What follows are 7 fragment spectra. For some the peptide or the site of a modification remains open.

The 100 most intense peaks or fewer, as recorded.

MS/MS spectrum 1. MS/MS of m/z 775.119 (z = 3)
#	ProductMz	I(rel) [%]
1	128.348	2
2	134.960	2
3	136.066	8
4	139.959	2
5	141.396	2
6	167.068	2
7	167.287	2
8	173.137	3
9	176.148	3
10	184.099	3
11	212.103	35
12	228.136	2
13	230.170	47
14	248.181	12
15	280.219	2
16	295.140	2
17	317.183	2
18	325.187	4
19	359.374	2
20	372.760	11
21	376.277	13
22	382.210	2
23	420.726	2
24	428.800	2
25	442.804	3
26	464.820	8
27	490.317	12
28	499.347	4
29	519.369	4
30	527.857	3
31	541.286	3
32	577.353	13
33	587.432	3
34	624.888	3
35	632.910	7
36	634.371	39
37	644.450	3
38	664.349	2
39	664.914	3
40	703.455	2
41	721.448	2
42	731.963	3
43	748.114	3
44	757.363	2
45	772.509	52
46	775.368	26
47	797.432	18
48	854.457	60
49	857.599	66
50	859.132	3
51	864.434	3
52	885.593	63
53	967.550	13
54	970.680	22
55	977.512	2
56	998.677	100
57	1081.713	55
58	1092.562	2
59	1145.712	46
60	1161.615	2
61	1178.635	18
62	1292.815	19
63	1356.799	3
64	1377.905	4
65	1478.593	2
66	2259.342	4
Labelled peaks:
376.277,y1+ +K[+229.1629]
490.317,y2+ +N
577.353,y3+ +S
634.371,y4+ +G
797.432,y5+ +Y
854.457,y6+ +G
967.550,y7+ +I
541.286,y8++ +N
1178.635,y9+ +P
587.432,b1+ +[+229.1629]-K[+229.1629]
644.450,b2+ +G
772.509,b3+ +Q
885.593,b4+ +I
998.677,b5+ +L
1145.712,b6+ +M[+15.9949]
1356.799,b8+ +PN
1161.615,y9-NH3+
1081.713,b6-CH4SO+
1292.815,b8-CH4SO+
857.599,a4+
970.680,a5+
212.103,internal PN
228.136,internal NI
325.187,internal PNI
382.210,internal PNIG
230.170,tag ion
Candidate: [+229.1629]-K[+229.1629]GQILM[+15.9949]PNIGYGSNK[+229.1629] 0.99
Intensity explained: 82%
Neutral mass: 2322.335 Da
Termini: one end was not made by the enzyme

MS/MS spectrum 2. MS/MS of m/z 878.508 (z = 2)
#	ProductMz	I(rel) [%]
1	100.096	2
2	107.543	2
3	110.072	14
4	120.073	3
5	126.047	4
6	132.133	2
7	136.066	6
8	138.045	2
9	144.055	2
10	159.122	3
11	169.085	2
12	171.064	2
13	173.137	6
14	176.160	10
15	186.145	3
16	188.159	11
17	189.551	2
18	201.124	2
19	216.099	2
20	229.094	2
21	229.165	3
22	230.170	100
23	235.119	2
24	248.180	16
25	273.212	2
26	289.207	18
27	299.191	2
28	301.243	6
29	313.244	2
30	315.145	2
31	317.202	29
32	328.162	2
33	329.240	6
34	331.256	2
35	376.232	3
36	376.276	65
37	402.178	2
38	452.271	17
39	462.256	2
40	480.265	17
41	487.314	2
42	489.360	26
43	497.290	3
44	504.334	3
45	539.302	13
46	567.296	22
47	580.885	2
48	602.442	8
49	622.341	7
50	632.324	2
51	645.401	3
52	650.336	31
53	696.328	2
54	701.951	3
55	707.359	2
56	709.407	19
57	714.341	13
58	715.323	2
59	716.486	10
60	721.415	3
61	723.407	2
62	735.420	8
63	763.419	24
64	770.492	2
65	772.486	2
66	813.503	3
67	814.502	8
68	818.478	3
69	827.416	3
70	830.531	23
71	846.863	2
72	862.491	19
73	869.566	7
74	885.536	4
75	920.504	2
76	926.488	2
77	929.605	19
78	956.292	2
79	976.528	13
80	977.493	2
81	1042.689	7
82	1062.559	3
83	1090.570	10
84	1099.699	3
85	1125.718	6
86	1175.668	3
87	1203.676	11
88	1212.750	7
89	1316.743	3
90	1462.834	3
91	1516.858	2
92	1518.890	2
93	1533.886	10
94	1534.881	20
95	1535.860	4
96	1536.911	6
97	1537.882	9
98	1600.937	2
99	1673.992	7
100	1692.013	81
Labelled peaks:
376.276,y1+ +K[+229.1629]
489.360,y2+ +L
602.442,y3+ +L
716.486,y4+ +N
830.531,y5+ +N
929.605,y6+ +V
1042.689,y7+ +I
317.202,b1+ +[+229.1629]-S
480.265,b2+ +Y
567.296,b3+ +S
714.341,b4+ +M[+15.9949]
827.416,b5+ +I
926.488,b6+ +V
813.503,y5-NH3+
1125.718,y8-CH4SO+
1212.750,y9-CH4SO+
462.256,b2-H2O+
650.336,b4-CH4SO+
696.328,b4-H2O+
763.419,b5-CH4SO+
862.491,b6-CH4SO+
976.528,b7-CH4SO+
1090.570,b8-CH4SO+
1316.743,b10-CH4SO+
289.207,a1+
452.271,a2+
539.302,a3+
328.162,internal VNN
230.170,tag ion
Candidate: [+229.1629]-SYSM[+15.9949]IVNNLLK[+229.1629] 0.99
Intensity explained: 57%
Neutral mass: 1755.001 Da

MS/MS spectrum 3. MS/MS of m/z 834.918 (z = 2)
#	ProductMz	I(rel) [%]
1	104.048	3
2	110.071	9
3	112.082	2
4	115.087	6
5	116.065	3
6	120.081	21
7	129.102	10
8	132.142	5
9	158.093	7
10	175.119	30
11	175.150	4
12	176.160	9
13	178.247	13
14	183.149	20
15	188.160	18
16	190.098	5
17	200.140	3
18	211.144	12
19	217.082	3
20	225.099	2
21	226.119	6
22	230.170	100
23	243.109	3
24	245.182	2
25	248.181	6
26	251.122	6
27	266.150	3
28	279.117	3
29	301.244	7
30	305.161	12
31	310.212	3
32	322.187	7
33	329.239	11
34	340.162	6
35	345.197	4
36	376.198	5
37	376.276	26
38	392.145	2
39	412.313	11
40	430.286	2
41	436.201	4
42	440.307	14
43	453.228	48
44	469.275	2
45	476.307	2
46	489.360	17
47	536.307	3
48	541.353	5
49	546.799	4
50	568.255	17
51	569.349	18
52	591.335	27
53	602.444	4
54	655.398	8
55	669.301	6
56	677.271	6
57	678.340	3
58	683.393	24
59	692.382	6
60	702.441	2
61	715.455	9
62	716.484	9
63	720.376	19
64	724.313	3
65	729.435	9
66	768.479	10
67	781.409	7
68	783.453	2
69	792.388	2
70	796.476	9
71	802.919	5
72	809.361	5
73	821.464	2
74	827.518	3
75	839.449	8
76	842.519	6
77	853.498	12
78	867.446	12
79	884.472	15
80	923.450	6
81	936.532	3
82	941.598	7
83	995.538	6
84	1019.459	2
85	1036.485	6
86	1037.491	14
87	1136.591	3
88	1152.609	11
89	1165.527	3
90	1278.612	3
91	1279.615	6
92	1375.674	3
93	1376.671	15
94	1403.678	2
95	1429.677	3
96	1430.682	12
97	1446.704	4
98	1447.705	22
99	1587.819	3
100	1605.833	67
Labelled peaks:
175.119,y1+ +R
322.187,y2+ +F
453.228,y3+ +M
568.255,y4+ +D
669.301,y5+ +T
440.307,b2+ +[+229.1629]-PL
569.349,b3+ +E
683.393,b4+ +N
796.476,b5+ +L
853.498,b6+ +G
158.093,y1-NH3+
305.161,y2-NH3+
436.201,y3-NH3+
809.361,y7-CH4SO+
1036.485,y9-CH4SO+
1165.527,y10-CH4SO+
1278.612,y11-CH4SO+
936.532,b7-CH4SO+
1152.609,b9-CH4SO+
412.313,a2+
541.353,a3+
655.398,a4+
768.479,a5+
802.919,precursor-CH4SO++
120.081,imm(F)
230.170,tag ion
Candidate: [+229.1629]-PLENLGM[+15.9949]TDMFR 0.99
Intensity explained: 41%
Neutral mass: 1667.821 Da

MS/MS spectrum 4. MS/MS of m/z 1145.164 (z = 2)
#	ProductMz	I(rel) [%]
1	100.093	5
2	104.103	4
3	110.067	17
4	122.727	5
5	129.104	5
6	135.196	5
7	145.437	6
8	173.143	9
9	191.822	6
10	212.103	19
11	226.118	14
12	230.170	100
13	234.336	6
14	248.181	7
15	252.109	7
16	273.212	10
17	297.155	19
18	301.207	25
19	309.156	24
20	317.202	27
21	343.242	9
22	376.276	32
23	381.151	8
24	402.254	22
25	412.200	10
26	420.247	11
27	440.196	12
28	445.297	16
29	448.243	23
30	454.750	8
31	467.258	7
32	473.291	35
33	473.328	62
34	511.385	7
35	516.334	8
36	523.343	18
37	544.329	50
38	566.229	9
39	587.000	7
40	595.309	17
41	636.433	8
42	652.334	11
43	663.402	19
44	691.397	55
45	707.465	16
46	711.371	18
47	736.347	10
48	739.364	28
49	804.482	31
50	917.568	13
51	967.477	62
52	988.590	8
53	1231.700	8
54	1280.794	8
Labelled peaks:
376.276,y1+ +K[+229.1629]
523.343,y2+ +F
636.433,y3+ +L
707.465,y4+ +A
301.207,b1+ +[+229.1629]-A
402.254,b2+ +T
473.291,b3+ +A
544.329,b4+ +A
691.397,b5+ +F
804.482,b6+ +I
917.568,b7+ +L
273.212,a1+
445.297,a3+
516.334,a4+
663.402,a5+
381.151,internal NEH
230.170,tag ion
Candidate: [+229.1629]-ATAAFILANEHNVALFK[+229.1629] with an M+1 precursor 0.99
Intensity explained: 47%
Neutral mass: 2288.313 Da (M+1 peak)

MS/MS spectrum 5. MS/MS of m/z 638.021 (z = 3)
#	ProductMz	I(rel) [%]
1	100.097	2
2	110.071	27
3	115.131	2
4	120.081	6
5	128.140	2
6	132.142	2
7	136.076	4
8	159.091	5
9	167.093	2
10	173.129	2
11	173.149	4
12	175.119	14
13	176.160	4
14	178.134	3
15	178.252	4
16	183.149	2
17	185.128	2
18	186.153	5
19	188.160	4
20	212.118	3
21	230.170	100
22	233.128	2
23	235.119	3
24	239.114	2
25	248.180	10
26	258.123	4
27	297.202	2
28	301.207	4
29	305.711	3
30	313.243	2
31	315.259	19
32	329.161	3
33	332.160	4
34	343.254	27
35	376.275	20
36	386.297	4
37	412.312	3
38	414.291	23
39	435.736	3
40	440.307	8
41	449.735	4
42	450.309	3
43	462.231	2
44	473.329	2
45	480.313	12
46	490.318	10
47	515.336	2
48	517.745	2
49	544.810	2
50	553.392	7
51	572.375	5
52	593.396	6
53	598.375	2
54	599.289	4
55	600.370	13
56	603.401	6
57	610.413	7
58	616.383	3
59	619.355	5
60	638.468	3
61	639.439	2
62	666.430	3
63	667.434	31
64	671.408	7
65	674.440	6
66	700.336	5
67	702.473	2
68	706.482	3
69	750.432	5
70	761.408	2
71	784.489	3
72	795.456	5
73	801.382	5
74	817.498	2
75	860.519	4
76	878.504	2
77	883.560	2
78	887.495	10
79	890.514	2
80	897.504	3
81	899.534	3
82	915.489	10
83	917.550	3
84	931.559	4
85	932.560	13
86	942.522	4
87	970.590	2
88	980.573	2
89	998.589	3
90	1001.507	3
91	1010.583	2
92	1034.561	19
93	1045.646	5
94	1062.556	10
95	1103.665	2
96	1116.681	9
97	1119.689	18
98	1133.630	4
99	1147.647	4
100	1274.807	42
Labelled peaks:
175.119,y1+ +R
462.231,y4+ +TGE
599.289,y5+ +H
700.336,y6+ +T
801.382,y7+ +T
1001.507,y9+ +SL
440.307,b2+ +[+229.1629]-PL
553.392,b3+ +L
610.413,b4+ +G
667.434,b5+ +G
998.589,b8+ +PFS
980.573,b8-H2O+
412.312,a2+
639.439,a5+
970.590,a8+
110.071,imm(H)
120.081,imm(F)
230.170,tag ion
128.140,tag reporter
Candidate: [+229.1629]-PLLGGPFSLTTHTGER 0.99
Intensity explained: 33%
Neutral mass: 1911.041 Da

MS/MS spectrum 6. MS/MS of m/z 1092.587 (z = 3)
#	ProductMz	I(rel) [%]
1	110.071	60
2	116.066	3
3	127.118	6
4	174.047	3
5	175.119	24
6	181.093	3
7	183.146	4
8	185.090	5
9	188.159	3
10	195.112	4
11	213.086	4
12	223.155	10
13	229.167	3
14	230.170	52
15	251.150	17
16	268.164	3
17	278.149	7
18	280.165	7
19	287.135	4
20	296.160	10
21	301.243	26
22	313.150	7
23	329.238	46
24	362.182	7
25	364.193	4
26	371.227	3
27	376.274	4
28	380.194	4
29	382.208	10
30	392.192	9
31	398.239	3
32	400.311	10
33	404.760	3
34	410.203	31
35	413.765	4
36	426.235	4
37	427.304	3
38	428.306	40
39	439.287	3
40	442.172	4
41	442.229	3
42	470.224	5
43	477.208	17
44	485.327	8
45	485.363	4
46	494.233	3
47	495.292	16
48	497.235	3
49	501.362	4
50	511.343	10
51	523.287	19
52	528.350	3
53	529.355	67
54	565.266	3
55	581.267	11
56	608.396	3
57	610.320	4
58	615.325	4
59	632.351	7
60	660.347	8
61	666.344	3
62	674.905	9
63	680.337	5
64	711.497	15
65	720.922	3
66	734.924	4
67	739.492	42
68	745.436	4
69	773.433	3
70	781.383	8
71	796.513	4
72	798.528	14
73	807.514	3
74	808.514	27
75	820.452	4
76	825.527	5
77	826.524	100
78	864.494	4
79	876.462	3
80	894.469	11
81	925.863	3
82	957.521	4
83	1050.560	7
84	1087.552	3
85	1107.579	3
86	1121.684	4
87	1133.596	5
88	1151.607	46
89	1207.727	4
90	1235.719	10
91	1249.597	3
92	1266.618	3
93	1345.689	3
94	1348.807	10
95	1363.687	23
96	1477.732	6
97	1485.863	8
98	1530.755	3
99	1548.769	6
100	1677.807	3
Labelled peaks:
175.119,y1+ +R
494.233,y3+ +W[+3.9949]E
581.267,y4+ +S
680.337,y5+ +V
781.383,y6+ +T
894.469,y7+ +L
1050.560,y9+ +GV
1151.607,y10+ +T
1363.687,y12+ +PD
1477.732,y13+ +N
1548.769,y14+ +A
1677.807,y15+ +E
329.238,b1+ +[+229.1629]-V
428.306,b2+ +V
529.355,b3+ +T
739.492,b5+ +PL
826.524,b6+ +S
1121.684,b9+ +PPT
1235.719,b10+ +N
1348.807,b11+ +L
1485.863,b12+ +H
864.494,b14++ +LE
287.135,y2-NH3+
477.208,y3-NH3+
876.462,y7-H2O+
1133.596,y10-H2O+
1249.597,y11-NH3+
1345.689,y12-H2O+
1530.755,y14-H2O+
511.343,b3-H2O+
608.396,b4-H2O+
808.514,b6-H2O+
734.924,b12-NH3++
301.243,a1+
400.311,a2+
501.362,a3+
711.497,a5+
798.528,a6+
1207.727,a10+
185.090,internal SP
195.112,internal PP
213.086,internal PD
223.155,internal LH-CO
251.150,internal LH
278.149,internal PPT-H2O
296.160,internal PPT
313.150,internal PTN
362.182,internal HLE-H2O
371.227,internal TGVL
380.194,internal HLE
410.203,internal PPTN
426.235,internal PTNL
470.224,internal PDTGV
523.287,internal PPTNL
660.347,internal PPTNLH
110.071,imm(H)
230.170,tag ion
127.118,tag reporter
Candidate: [+229.1629]-VVTPLSPPTNLHLEANPDTGVLTVSW[+3.9949]ER 0.90
Intensity explained: 83%
Neutral mass: 3274.739 Da

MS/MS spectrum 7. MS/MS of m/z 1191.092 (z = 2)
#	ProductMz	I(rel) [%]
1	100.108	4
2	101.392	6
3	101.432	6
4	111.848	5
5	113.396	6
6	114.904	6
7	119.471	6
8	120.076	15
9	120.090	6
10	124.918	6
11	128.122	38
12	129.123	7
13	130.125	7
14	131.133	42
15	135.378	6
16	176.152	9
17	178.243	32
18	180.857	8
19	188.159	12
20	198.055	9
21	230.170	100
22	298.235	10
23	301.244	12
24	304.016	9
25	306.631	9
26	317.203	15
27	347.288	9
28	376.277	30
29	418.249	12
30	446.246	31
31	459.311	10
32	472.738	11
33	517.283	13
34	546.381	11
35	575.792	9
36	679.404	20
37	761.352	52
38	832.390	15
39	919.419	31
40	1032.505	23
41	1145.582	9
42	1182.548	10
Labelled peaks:
376.277,y1+ +K[+229.1629]
317.203,b1+ +[+229.1629]-S
446.246,b2+ +E
517.283,b3+ +A
761.352,b5+ +ED
832.390,b6+ +A
919.419,b7+ +S
1032.505,b8+ +L
1145.582,b9+ +L
418.249,a2+
230.170,tag ion
128.122,tag reporter
131.133,tag reporter
Candidate: [+229.1629]-SEAEDASLLSFM[+15.9949]QGYMK[+229.1629] 0.65 / [+229.1629]-SEAEDASLLSFMQGYM[+15.9949]K[+229.1629] 0.35
Localization is not certain.
Neutral mass: 2380.169 Da

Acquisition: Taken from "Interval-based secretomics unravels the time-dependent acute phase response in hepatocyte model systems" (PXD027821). The biological source of the sample is Homo sapiens. The study measures time-resolved protein secretion of the hepatocyte cell lines HepG2 and HepaRG after acute-phase stimulation with IL1b or IL6, using short serum-free collection windows over several days. It also tests ADAM and matrix metalloprotease inhibitors, such as TAPI-0, for their effect on cell surface shedding. Samples were multiplexed with TMT labels. The enzyme used for digestion was trypsin. Mass spectrometer used: Q Exactive.